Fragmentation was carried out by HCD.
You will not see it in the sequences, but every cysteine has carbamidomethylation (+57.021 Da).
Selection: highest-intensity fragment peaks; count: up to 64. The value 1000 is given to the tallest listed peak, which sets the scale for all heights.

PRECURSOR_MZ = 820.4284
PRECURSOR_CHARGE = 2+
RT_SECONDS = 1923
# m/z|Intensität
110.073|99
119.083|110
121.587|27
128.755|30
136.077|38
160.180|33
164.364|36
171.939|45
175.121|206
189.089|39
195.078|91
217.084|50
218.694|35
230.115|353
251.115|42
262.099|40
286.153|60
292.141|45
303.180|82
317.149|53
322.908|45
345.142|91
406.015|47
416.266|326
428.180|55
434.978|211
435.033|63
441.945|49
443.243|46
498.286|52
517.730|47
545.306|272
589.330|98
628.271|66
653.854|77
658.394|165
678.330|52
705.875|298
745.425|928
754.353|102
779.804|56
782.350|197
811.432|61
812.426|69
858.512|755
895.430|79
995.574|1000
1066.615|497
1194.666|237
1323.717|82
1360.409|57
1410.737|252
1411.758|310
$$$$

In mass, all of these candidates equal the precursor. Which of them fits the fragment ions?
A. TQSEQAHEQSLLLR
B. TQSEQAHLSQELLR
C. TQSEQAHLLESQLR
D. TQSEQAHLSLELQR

TQSEQAHLSLELQR, labeled D.

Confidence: high
Explained peaks: 175.121 is y1, 303.180 is y2, 416.266 is y3, 545.306 is y4, 658.394 is y5, 745.425 is y6, 858.512 is y7, 995.574 is y8, 498.286 is y8²⁺, 1066.615 is y9, 1194.666 is y10, 1323.717 is y11, 1410.737 is y12, 705.875 is y12²⁺, 230.115 is b2, 317.149 is b3, 782.350 is b7, 895.430 is b8, 286.153 is y2-NH3, 589.330 is y10-NH3²⁺, 653.854 is y11-NH3²⁺, 428.180 is b4-H2O, 628.271 is b6-NH3, 754.353 is a7, 811.432 is p-H2O²⁺, 189.089 is internal SE-CO, 217.084 is internal SE, 345.142 is internal QSE, 110.073 is immonium H